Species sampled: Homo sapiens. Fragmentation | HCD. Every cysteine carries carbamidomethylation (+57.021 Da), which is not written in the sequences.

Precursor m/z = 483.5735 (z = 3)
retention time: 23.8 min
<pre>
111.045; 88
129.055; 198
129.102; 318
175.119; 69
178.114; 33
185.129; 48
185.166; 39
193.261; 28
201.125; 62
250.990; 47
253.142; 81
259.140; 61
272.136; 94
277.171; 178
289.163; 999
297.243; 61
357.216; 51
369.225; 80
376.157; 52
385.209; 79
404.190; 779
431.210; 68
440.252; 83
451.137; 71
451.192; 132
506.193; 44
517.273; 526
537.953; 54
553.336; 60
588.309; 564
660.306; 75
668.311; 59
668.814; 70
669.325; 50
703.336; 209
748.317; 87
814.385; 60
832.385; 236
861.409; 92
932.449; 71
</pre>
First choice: IKDIM(ox)EDAIDNR
Estimated confidence: 99%
Lower-ranked matches: n/a
Molecular formula: C59H101N17O23S
Intensity explained: 69%
Cleavages seen: 9 of 11
From protein: Syntaxin-binding protein 3 (STXBP3, O00186)
Protein positions: 478-489
Organism: Homo sapiens
Measured neutral mass: 1447.699 Da
Fragment ions: y1 at 175.119, int. AI at 185.129, y4²⁺ at 259.140, y2-NH3 at 272.136, y2 at 289.163, b3 at 357.216, int. DIM(ox) at 376.157, y3 at 404.190, b7²⁺ at 431.210, y4 at 517.273, b5-CH4SO at 553.336, y5 at 588.309, y11²⁺ at 668.311, y11²⁺ isotope at 668.814, y6 at 703.336, y7-H2O at 814.385, y7 at 832.385, b7 at 861.409, b8 at 932.449